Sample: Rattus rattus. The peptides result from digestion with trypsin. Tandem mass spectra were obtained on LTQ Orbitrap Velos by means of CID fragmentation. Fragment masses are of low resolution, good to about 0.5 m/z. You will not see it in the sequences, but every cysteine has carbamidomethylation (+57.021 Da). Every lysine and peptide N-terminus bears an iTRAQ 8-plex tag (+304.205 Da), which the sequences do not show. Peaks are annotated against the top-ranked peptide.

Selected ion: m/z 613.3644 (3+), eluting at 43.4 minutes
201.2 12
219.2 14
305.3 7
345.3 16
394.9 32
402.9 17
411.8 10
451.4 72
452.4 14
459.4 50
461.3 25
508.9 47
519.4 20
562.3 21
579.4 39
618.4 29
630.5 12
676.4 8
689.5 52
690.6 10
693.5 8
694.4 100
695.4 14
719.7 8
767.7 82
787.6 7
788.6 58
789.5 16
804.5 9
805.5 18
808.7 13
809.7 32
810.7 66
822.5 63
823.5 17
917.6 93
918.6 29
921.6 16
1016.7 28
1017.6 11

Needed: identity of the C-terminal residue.
K (lysine).

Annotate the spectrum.
451.4 y1+
579.4 y2+
694.4 y3+
822.5 y4+
411.8 y4++
921.6 y5+
461.3 y5++
519.4 b2+
618.4 b3+
689.5 b4+
345.3 b4++
788.6 b5+
394.9 b5++
917.6 b6+
459.4 b6++
1016.7 b7+
508.9 b7++
630.5 b9++
562.3 y2-NH3+
676.4 y3-H2O+
804.5 y4-H2O+
805.5 y4-NH3+
452.4 y1+ isotope
690.6 b4+ isotope
695.4 y3+ isotope
789.5 b5+ isotope
823.5 y4+ isotope
918.6 b6+ isotope
1017.6 b7+ isotope

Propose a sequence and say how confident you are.
TIVAVEVQDQK
Est. probability: 99%
Could also be: none in contention